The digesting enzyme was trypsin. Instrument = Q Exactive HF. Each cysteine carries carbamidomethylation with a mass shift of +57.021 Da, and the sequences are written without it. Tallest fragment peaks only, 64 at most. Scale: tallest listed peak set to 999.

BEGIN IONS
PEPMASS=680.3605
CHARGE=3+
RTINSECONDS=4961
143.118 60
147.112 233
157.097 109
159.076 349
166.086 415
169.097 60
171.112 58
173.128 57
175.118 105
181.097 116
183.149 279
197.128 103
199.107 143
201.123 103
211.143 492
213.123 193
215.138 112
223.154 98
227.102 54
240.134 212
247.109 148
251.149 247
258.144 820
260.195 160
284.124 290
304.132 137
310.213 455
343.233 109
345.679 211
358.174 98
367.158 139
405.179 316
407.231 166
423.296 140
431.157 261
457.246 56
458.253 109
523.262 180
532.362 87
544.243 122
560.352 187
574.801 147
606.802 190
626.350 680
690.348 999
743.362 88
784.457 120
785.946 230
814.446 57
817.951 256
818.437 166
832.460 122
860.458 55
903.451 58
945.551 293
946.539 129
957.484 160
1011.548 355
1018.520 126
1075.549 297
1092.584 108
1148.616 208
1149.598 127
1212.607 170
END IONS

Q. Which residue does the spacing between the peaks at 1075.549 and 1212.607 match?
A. Peak-to-peak difference 137.058; matches histidine (H), residue mass 137.059.

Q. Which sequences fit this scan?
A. TGVM[Oxidation]PLVLHGGTGIPADM[Oxidation]IK
Assignment confidence: very strong

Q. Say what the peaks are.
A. y6+ (690.348); b3+ (258.144); y6-CH4SO+ (626.350); internal PLV (310.213); y11-CH4SO+ (1011.548); b2+ (159.076); b4+ (405.179); y11+ (1075.549); internal PAD (284.124); internal PADM[Oxidation] (431.157); y16++ (817.951); y1+ (147.112); y16-CH4SO++ (785.946); b3-H2O+ (240.134); y6++ (345.679); y12-CH4SO+ (1148.616); y12++ (606.802); internal PLVLH (560.352); y12+ (1212.607); y3+ (407.231); y2+ (260.195); y12-CH4SO++ (574.801); internal PLVL (423.296); internal GVM[Oxidation] (304.132); y10+ (1018.520); internal PADM[Oxidation]I (544.243); y3-CH4SO+ (343.233); y4-CH4SO+ (458.253); internal M[Oxidation]PL (358.174); internal VM[Oxidation]PL (457.246); y8+ (860.458)

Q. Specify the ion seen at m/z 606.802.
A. m/z 606.802 is y12++: the last 12 residues (HGGTGIPADMIK), charge 2+.

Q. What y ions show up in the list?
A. y1, y2, y3, y6, y8, y10, y11, y12 and y16.

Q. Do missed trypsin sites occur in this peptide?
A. None were missed.